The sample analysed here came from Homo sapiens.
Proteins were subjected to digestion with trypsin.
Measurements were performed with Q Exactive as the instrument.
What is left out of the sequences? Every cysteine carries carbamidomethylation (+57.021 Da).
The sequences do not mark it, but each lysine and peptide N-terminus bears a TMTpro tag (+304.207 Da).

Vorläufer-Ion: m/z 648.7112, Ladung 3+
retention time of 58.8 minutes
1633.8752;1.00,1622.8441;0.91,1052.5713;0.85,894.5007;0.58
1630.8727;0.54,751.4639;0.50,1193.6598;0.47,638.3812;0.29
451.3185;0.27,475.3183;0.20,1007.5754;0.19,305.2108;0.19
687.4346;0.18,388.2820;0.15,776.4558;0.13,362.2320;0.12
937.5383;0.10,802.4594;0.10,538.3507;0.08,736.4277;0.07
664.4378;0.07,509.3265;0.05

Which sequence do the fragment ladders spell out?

The precursor has m/z 648.7112 and charge 3+, which gives a neutral mass of 1943.112 Da.

Start at 19.018 (water plus a proton) and follow the y series from the C-terminus:
y1 451.3185: +432.3007 = K(+304.21)
y3 664.4378: +213.1193 = a gap consistent with G + R, or N + V
y(n) 1007.5754: +343.1376 = a gap, left open
y(n) 1193.6598: +186.0844 = W
Last y -> MH+ (whole peptide): 750.46 = a gap, left open

b-ion ladder, read starting at the N-terminus, from a single proton (1.007):
b1 362.2320: +361.2247 = G with the terminal +304.21
b2 475.3183: +113.0863 = L/I
b3 638.3812: +163.0629 = Y
b4 751.4639: +113.0827 = L/I
b5 937.5383: +186.0744 = W
b6 1052.5713: +115.0330 = D

From b 1052.5713, y 664.4378 and the neutral mass: 228.12 = a gap consistent with D + L/I, or E + V

These steps get as far as GLYLWD{228.12}{213.1193}K, leaving the gaps open. L = Leu or Ile.

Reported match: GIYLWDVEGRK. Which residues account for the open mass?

VE weighs 228.111, for the gap of 228.12.
GR weighs 213.123, for the gap of 213.1193.
The whole peptide comes to 1943.113 Da, against 1943.112 measured.

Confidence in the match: 99%
Labelled peaks:
  305.2108 cleaved tag
  362.2320 b1
  451.3185 y1
  475.3183 b2
  638.3812 b3
  664.4378 y3
  751.4639 b4
  776.4558 y4-NH3
  937.5383 b5
  1007.5754 y6
  1052.5713 b6
  1193.6598 y7